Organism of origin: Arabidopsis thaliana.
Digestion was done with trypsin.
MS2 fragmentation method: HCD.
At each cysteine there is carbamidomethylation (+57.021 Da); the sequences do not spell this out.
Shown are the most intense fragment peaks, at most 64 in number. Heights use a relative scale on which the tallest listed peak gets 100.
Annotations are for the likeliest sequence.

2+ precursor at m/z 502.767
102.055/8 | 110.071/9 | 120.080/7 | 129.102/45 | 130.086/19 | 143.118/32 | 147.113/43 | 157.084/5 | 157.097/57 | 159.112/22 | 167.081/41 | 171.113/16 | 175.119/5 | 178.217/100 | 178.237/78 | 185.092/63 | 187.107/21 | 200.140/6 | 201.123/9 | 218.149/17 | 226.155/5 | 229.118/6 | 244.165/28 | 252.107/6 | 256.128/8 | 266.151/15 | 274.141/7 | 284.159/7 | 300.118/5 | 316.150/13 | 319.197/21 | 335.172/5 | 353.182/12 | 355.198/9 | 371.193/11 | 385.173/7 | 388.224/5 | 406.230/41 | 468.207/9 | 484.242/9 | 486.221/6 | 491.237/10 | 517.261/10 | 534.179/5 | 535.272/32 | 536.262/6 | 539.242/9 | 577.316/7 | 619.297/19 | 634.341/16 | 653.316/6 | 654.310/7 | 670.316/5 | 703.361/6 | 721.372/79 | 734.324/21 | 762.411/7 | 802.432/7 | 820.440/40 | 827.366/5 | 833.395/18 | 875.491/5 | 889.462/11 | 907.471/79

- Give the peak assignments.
  y1 +K = 147.11, y2 +A = 218.15, y3 +T = 319.20, y4 +S = 406.23, y5 +E = 535.27, y6 +V = 634.34, y7 +S = 721.37, y8 +V = 820.44, y9 +S = 907.47, b2 +PS = 185.09, b3 +V = 284.16, b4 +S = 371.19, y1-H2O = 129.10, y1-NH3 = 130.09, y2-H2O = 200.14, y2-NH3 = 201.12, y5-H2O = 517.26, y7-H2O = 703.36, y8-H2O = 802.43, y9-H2O = 889.46, b2-H2O = 167.08, b3-H2O = 266.15, b4-H2O = 353.18, a2 = 157.10, SV-CO internal = 159.11, SV internal = 187.11, VE internal = 229.12, SVS-H2O internal = 256.13, SVS internal = 274.14, SVE internal = 316.15, imm E = 102.06

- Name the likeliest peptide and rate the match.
  PSVSVESTAK [high]

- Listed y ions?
  y1, y2, y3, y4, y5, y6, y7, y8 and y9.